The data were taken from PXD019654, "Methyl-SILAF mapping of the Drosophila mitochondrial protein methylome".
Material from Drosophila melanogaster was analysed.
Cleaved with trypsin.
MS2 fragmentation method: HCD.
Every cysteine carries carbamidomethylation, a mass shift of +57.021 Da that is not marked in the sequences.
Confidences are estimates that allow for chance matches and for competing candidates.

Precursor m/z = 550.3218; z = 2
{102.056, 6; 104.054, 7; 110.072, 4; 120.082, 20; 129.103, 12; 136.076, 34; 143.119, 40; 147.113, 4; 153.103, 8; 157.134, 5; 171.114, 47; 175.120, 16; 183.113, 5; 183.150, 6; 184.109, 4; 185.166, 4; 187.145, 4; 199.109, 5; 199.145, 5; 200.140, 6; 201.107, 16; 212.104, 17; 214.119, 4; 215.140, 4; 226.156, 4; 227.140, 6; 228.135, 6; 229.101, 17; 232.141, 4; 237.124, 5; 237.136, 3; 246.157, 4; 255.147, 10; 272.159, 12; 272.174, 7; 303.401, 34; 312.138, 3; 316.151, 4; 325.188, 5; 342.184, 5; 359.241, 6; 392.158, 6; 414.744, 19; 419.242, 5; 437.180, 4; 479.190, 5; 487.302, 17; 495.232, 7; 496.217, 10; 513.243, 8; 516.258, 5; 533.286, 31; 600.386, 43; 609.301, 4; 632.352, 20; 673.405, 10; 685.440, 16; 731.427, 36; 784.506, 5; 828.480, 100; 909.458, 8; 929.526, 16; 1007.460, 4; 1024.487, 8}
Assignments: y1 +R at 175.120, y2 +A at 246.157, y3 +L at 359.241, y4 +Q at 487.302, y5 +L at 600.386, y6 +M at 731.427, y7 +P at 828.480, y7++ at 414.744, y8 +T at 929.526, b2 +GI at 171.114, b3 +T at 272.159, b2-H2O at 153.103, a2 at 143.119, internal IT-CO at 187.145, internal TP at 199.109, internal PM-CO at 201.107, internal IT at 215.140, internal PM at 229.101, internal PML at 342.184, Imm-M at 104.054
Call: GITPMLQLAR, almost certain
Mods: none; Calculated mass: 1098.6219 Da; Mass error: +6.4 ppm; Share of listed intensity explained: 53%; Backbone bonds with an ion: 8 of 9; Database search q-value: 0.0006; Precursor neutral mass: 1098.629 Da